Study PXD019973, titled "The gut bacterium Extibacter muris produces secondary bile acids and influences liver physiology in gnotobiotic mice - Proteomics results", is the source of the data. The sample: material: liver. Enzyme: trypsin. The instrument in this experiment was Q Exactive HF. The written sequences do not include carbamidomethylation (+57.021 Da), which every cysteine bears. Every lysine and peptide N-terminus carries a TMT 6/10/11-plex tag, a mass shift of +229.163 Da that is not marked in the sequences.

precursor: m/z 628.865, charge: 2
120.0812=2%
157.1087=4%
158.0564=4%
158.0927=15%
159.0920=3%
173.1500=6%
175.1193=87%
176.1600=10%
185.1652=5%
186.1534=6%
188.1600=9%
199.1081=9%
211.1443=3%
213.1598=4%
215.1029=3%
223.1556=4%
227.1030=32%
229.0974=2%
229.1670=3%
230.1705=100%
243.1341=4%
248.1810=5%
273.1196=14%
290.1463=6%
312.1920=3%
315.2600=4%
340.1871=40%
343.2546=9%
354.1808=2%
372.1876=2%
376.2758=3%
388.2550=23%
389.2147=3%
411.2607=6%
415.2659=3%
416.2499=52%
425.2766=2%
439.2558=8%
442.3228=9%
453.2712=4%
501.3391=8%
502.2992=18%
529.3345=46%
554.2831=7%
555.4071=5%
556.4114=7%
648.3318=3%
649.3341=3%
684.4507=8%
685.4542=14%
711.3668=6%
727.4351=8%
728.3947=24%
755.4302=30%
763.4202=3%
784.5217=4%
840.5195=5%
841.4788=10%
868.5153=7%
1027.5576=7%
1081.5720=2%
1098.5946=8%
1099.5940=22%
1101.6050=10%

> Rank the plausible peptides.
WLPELVDR
Chance of being right: 99%

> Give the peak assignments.
  157.1087 y1-H2O
  158.0927 y1-NH3
  159.0920 imm W
  175.1193 y1
  185.1652 int. LV-CO
  199.1081 int. PE-CO
  211.1443 int. LP
  213.1598 int. LV
  215.1029 int. VD
  227.1030 int. PE
  230.1705 tag ion
  243.1341 int. EL
  273.1196 y2-NH3
  290.1463 y2
  340.1871 int. LPE
  372.1876 y3-NH3
  388.2550 a1
  389.2147 y3
  416.2499 b1
  439.2558 int. PELV
  453.2712 int. LPEL
  501.3391 a2
  502.2992 y4
  529.3345 b2
  554.2831 int. PELVD
  711.3668 y6-NH3
  727.4351 a4
  728.3947 y6
  755.4302 b4
  840.5195 a5
  841.4788 y7
  868.5153 b5

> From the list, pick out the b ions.
b1, b2, b4 and b5.

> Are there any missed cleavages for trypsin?
No site was missed.

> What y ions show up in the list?
y1, y2, y3, y4, y6 and y7.